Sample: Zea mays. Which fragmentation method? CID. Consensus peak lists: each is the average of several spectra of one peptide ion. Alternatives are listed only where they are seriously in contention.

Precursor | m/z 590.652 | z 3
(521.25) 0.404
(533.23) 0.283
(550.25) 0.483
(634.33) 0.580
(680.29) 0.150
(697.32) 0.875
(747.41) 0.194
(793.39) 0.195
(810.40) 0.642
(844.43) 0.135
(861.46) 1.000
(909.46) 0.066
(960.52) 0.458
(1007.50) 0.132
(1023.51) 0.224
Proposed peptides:
- KYSGNFLVNLLGMWK (prob. 99%)
Monoisotopic mass: 1768.9334 Da
Bonds covered: 7 of 14
Stretches of unproven order: K1-N5, G12-K15
Ions assigned:
  521.25 y4
  533.23 b5-NH3
  550.25 b5
  634.33 y5
  680.29 b6-NH3
  697.32 b6
  747.41 y6
  810.40 b7
  844.43 y7-NH3
  861.46 y7
  909.46 b8
  960.52 y8
  1023.51 b9